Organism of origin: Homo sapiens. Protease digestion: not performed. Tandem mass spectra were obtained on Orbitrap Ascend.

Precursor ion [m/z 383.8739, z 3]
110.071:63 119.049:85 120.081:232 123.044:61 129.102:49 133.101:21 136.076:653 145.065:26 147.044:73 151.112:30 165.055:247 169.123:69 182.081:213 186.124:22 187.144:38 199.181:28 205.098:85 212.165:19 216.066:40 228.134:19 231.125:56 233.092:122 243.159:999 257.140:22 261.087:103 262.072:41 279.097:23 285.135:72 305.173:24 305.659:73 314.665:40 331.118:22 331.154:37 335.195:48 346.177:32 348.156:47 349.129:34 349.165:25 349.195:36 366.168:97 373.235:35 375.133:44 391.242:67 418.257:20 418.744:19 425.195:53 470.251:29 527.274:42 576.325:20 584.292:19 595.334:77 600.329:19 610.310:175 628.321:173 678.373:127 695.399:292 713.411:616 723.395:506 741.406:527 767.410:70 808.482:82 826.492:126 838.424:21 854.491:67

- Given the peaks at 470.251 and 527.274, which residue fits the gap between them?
  Observed difference: 57.023. Matching residue: glycine (G). Residue mass: 57.021.

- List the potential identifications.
  #1 GKHFGTILNY (confidence 99%)

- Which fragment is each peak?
  182.081 [y_1]; 186.124 [b_2]; 470.251 [b_4]; 527.274 [b_5]; 628.321 [b_6]; 314.665 [b_6 2+]; 741.406 [b_7]; 854.491 [b_8]; 279.097 [y_2-NH3]; 305.173 [b_3-H2O]; 610.310 [b_6-H2O]; 305.659 [b_6-H2O 2+]; 723.395 [b_7-H2O]; 418.744 [b_8-H2O 2+]; 600.329 [a_6]; 713.411 [a_7]; 826.492 [a_8]; 110.071 [immonium H]; 120.081 [immonium F]; 136.076 [immonium Y]

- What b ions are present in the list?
  b2, b4, b5, b6, b7 and b8.